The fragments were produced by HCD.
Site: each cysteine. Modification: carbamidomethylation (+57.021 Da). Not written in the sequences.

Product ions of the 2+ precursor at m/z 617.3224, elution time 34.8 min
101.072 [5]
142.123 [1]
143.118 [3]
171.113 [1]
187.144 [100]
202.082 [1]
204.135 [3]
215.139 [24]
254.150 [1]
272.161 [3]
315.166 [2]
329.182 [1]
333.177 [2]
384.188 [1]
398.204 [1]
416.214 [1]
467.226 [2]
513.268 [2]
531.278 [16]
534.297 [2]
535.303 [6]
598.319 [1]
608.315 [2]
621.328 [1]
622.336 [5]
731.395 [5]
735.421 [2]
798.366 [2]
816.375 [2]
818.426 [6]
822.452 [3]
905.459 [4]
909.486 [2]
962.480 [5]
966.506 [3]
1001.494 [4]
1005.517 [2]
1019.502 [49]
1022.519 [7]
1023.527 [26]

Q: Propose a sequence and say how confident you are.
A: TLGGSSLSPTEGK (high)

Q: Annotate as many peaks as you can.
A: 204.135 -> y2 | 333.177 -> y3 | 531.278 -> y5 | 731.395 -> y7 | 818.426 -> y8 | 905.459 -> y9 | 962.480 -> y10 | 1019.502 -> y11 | 215.139 -> b2 | 272.161 -> b3 | 329.182 -> b4 | 416.214 -> b5 | 315.166 -> y3-H2O | 513.268 -> y5-H2O | 1001.494 -> y11-H2O | 254.150 -> b3-H2O | 398.204 -> b5-H2O | 598.319 -> b7-H2O | 187.144 -> a2 | 608.315 -> parent-H2O 2+ | 143.118 -> internal LG-CO | 171.113 -> internal LG | 202.082 -> internal GGS

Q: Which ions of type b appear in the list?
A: b2, b3, b4 and b5.

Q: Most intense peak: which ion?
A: Peak at m/z 187.144, assigned a2: the first 2 residues (TL), charge 1+, minus CO.